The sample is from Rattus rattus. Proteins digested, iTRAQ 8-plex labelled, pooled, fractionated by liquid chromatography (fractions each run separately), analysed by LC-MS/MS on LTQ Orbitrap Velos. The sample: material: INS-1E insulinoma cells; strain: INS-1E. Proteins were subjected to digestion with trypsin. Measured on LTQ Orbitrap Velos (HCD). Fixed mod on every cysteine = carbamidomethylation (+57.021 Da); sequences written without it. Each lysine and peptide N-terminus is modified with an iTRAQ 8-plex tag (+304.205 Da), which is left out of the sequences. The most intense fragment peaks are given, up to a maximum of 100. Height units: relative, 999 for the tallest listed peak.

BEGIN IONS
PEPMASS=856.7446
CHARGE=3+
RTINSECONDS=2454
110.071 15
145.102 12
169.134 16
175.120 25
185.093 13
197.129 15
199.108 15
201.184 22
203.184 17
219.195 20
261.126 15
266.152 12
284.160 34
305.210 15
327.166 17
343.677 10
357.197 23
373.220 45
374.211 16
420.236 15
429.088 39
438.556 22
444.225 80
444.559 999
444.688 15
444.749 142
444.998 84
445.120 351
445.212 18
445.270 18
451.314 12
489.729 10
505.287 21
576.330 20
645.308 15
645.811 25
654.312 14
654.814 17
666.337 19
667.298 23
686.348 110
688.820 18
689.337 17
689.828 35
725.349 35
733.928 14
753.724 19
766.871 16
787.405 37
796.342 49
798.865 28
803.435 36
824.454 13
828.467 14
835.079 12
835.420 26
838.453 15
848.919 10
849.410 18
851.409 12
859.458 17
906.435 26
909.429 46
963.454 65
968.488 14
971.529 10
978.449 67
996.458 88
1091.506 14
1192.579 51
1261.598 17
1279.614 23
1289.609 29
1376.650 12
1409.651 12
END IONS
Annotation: [(175.120, "y1"), (373.220, "y3"), (686.348, "y6"), (343.677, "y6^2+"), (849.410, "y7"), (906.435, "y8"), (963.454, "y9"), (1091.506, "y10"), (1289.609, "y12"), (645.308, "y12^2+"), (688.820, "y13^2+"), (667.298, "b3"), (796.342, "b4"), (909.429, "b5"), (996.458, "b6"), (1192.579, "b8"), (1279.614, "b9"), (1376.650, "b10"), (445.212, "y8-NH3^2+"), (978.449, "b6-H2O"), (1261.598, "b9-H2O"), (266.152, "int SPV-H2O"), (284.160, "int SPV"), (327.166, "int PTQ"), (305.210, "whole tag")]
Peptide: SCDELSPVSPTQGGYPSEPTR, probability 0.99
Mods: only the fixed ones
Elemental formula: C101[13C]7H170N29[15N]O40S
Theoretical neutral mass: 2567.2117 Da
Mass error: +0.1 ppm
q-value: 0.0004
Measured neutral mass: 2567.212 Da
Residues whose order the peaks leave open: S1-D3, P7-V8, P16-E18, P19-T20